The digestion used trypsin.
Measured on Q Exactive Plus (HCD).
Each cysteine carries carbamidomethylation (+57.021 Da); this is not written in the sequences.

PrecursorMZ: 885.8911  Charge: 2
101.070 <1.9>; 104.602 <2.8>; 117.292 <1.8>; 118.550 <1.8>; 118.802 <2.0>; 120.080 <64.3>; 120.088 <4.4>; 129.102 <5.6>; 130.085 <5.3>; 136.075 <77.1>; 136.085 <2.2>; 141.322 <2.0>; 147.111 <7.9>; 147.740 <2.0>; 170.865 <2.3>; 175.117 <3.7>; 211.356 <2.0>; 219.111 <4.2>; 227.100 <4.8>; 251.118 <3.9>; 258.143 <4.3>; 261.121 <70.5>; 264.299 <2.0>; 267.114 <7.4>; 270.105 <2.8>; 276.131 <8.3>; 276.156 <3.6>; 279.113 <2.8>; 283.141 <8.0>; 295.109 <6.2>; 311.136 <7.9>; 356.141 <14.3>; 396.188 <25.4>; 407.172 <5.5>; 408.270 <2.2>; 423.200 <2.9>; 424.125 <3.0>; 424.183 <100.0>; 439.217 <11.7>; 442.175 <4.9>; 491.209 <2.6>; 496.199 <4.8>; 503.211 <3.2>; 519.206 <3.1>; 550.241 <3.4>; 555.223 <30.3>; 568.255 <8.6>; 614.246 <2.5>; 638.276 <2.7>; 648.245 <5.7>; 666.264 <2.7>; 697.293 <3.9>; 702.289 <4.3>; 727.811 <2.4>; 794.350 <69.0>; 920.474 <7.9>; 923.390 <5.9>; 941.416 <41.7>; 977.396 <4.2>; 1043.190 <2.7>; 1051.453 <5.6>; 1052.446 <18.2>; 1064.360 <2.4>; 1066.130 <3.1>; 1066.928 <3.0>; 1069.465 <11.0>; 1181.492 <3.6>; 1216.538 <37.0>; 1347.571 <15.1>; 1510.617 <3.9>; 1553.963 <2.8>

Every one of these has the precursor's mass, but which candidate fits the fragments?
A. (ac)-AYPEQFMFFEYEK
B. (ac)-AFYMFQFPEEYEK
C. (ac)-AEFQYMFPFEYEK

Answer: B
b and y ions with a match: 5 for A, 14 for B and 4 for C.

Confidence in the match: 99%
Peaks accounted for: 101.070 [Imm-Q] | 120.080 [Imm-F] | 129.102 [y1-H2O] | 130.085 [y1-NH3] | 136.075 [Imm-Y] | 147.111 [y1] | 227.100 [PE internal] | 251.118 [MF-CO internal] | 258.143 [y2-H2O] | 261.121 [b2] | 267.114 [YM-CO internal] | 276.131 [FQ internal] | 276.156 [y2] | 279.113 [MF internal] | 283.141 [FY-CO internal] | 295.109 [YM internal] | 311.136 [FY internal] | 356.141 [PEE internal] | 396.188 [a3] | 407.172 [MFQ internal] | 423.200 [FQF internal] | 424.183 [b3] | 439.217 [y3] | 442.175 [FYM internal] | 503.211 [FPEE internal] | 519.206 [PEEY internal] | 550.241 [y4-H2O] | 555.223 [b4] | 568.255 [y4] | 648.245 [PEEYE internal] | 697.293 [y5] | 702.289 [b5] | 794.350 [y6] | 941.416 [y7] | 1051.453 [y8-H2O] | 1052.446 [y8-NH3] | 1069.465 [y8] | 1216.538 [y9] | 1347.571 [y10]